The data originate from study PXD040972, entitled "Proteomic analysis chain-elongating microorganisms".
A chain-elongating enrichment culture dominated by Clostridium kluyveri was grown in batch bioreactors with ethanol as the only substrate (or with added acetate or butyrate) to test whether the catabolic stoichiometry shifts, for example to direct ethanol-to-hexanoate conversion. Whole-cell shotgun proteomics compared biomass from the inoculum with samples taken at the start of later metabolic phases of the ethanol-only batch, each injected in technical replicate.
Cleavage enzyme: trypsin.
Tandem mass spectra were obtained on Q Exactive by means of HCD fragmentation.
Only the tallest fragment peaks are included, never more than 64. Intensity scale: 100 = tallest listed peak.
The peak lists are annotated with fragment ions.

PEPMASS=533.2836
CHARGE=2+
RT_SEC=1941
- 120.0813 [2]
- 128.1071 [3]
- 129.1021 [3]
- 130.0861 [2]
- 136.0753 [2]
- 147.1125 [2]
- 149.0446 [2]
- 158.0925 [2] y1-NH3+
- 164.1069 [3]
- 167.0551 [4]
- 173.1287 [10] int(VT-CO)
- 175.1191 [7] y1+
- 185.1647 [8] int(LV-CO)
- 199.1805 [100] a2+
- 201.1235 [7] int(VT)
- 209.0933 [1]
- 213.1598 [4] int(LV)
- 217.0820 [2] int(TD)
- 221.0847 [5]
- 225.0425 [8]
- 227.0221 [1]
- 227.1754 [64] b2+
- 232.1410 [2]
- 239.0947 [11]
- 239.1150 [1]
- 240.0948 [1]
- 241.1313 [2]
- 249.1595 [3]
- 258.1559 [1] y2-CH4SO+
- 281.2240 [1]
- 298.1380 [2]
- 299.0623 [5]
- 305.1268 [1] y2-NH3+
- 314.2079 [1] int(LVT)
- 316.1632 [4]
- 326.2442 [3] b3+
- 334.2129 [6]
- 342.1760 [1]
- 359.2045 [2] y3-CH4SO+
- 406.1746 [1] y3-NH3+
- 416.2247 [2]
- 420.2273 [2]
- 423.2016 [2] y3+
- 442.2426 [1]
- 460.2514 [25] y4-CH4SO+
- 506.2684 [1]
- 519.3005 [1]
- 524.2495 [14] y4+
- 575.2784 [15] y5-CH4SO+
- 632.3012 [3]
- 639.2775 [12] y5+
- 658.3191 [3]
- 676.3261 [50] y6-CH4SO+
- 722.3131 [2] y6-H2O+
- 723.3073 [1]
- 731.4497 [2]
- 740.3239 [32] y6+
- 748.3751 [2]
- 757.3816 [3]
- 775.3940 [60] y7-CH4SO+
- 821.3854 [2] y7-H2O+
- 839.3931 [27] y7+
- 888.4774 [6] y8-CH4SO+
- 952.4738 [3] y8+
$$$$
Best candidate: LLVTDTTM[Oxidation]R (prob. 99%)
Modified residues: oxidation on M8 | Chemical formula: C44H80N12O16S | Calculated mass: 1064.5536 Da | Mass error: -0.9 ppm | Share of listed intensity explained: 82% | Bonds covered: 7 of 8 | Precursor neutral mass: 1064.553 Da